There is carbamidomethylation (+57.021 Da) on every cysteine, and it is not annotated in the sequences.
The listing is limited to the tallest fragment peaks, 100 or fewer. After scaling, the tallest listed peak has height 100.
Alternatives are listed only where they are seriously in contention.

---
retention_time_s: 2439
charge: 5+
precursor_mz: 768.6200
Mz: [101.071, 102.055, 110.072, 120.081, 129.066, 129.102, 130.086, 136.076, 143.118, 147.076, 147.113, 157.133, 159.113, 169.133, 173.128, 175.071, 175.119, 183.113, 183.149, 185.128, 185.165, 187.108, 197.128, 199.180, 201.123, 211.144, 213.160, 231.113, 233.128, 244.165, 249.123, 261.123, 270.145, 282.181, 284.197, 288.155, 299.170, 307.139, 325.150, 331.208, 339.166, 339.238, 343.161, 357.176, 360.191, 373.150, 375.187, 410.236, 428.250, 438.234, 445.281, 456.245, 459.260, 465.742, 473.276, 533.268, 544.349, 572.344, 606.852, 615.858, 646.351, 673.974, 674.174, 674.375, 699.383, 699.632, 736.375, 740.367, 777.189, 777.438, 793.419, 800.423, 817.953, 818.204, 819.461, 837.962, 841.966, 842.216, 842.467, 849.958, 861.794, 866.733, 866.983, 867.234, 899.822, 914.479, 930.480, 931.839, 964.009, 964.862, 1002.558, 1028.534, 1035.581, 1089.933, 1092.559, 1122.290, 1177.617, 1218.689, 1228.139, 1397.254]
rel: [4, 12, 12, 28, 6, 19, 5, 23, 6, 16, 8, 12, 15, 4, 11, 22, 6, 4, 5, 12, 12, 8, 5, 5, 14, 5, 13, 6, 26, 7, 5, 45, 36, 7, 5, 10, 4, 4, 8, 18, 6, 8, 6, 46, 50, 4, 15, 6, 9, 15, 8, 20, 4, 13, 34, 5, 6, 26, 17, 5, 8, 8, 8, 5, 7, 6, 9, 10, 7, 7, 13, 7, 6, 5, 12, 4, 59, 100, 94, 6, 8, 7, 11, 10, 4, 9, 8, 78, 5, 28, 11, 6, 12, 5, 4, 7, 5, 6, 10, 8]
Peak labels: 101.071: imm Q; 102.055: imm E; 110.072: imm H; 120.081: imm F; 136.076: imm Y; 147.076: a2; 175.071: b2; 175.119: y1; 270.145: b3-H2O; 288.155: b3; 299.170: internal GLQ; 331.208: y3; 339.238: internal PLK; 357.176: b4-H2O; 360.191: internal VPY; 375.187: b4; 428.250: internal EVKA; 456.245: b5-H2O; 459.260: internal VPYV; 465.742: y8(2+); 473.276: internal PYVI; 533.268: y5; 572.344: internal PYVIV; 646.351: y6; 736.375: y13(2+); 793.419: y7; 800.423: y14(2+); 849.958: y15(2+); 861.794: y23(3+); 914.479: y16(2+); 930.480: y8; 931.839: y25(3+); 964.009: y17(2+); 964.862: y26(3+); 1002.558: y27(3+); 1028.534: y18(2+); 1035.581: y28(3+); 1089.933: y29(3+); 1092.559: y19(2+); 1122.290: y30(3+); 1177.617: y21(2+); 1228.139: y22(2+); 1397.254: y25(2+)
Interpretation: SSLSVPYVIVPLKTGLQEVEVKAAVYHHFISDGVR isolated at M+1 (prob. 90%)
PTMs: none; Chemical formula: C177H281N45O50; Explained intensity: 48%; Cleavages seen: 25 of 34; Species: Homo sapiens; Measured neutral mass: 3838.064 Da (M+1 peak); Order taken from the database: P11-L12, G15-L16, A23-H27, S31-D32, G33-V34

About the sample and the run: Sampled organism(s): Homo sapiens. Experimental condition: material: blood plasma; clinical group: obesity; extract: undepleted plasma digest. The proteins were cleaved with trypsin. Peptides were fragmented with HCD.